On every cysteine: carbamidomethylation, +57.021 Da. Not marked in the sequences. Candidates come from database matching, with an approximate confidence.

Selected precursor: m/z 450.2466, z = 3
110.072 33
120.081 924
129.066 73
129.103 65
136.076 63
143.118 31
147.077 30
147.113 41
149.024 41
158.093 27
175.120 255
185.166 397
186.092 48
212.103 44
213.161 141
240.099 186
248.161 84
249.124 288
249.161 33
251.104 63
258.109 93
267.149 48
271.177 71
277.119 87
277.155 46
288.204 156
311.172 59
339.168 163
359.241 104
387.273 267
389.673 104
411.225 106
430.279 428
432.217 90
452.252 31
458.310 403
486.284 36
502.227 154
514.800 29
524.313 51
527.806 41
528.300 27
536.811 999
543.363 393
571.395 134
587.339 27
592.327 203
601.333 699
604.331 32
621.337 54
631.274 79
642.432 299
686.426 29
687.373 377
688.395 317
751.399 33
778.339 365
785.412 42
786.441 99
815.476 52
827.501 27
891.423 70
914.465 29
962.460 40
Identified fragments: 120.081 immonium F, 158.093 y1-NH3, 175.120 y1, 185.166 VI-CO internal, 213.161 VI internal, 249.124 a2, 271.177 y2-NH3, 277.119 b2, 288.204 y2, 387.273 y3, 389.673 b6++, 458.310 y4, 486.284 y8++, 502.227 TRED internal, 527.806 y9-H2O++, 528.300 y9-NH3++, 536.811 y9++, 571.395 y5, 592.327 y10-H2O++, 601.333 y10++, 686.426 y6, 778.339 b6, 891.423 b7, 962.460 b8
Best candidate: FETREDIAVIR, probability 0.99
PTMs: none; Calculated monoisotopic mass: 1347.7147 Da; Error: +2.4 ppm; Intensity explained: 60%; Protein match: General transcription and DNA repair factor IIH helicase subunit XPD (ERCC2, P18074); Organism: Homo sapiens; Precursor neutral mass: 1347.718 Da; Stretches of unproven order: R4-E5

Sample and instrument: The sample originates from Homo sapiens. The digesting enzyme was trypsin. Fragmentation technique: HCD.